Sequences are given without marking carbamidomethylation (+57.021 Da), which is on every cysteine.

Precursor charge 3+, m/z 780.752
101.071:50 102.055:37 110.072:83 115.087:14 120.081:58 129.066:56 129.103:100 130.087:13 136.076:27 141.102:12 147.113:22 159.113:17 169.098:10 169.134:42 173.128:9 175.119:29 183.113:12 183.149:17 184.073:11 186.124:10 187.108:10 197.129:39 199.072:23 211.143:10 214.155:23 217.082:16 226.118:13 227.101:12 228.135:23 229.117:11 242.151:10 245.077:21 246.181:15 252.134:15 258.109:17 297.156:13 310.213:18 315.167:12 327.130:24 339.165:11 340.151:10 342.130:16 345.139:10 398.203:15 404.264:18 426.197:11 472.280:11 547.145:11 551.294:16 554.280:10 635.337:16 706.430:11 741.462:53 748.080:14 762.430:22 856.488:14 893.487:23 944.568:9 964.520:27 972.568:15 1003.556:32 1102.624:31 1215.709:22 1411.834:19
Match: GAESVQIDEPVLVFDLRPEVK - confident, 99%
Formula: C105H170N26O34
Cleavages seen: 12 of 20
Protein: 5-methyltetrahydropteroyltriglutamate--homocysteine S-methyltransferase (met-8, Q1K5P6)
Protein positions: 202-222
Species: Neurospora crassa
Neutral mass: 2339.234 Da
Peptide ends: one end was not made by the enzyme
Stretches of unproven order: G1-A2, V5-E9, P10-V11, L16-R17, P18-E19
Explained peaks: 129.103 [y1-H2O], 120.081 [F immonium], 129.066 [b2], 741.462 [y6], 101.071 [a2], 102.055 [E immonium], 1003.556 [y8], 1102.624 [y9], 327.130 [b4-H2O], 147.113 [y1], 762.430 [y13-NH3^2], 1215.709 [y10], 1411.834 [y12], 310.213 [internal PVL], 258.109 [b3], 342.130 [internal DEP], 246.181 [y2], 856.488 [y7], 297.156 [internal SVQ-H2O], 130.087 [y1-NH3], 315.167 [internal SVQ], 426.197 [b5-H2O], 472.280 [y4], 345.139 [b4]

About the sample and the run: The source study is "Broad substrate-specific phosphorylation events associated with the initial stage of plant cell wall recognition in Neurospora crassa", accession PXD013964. Sample organism: Neurospora crassa. The proteins were cleaved with trypsin. The measurements were made on Q Exactive.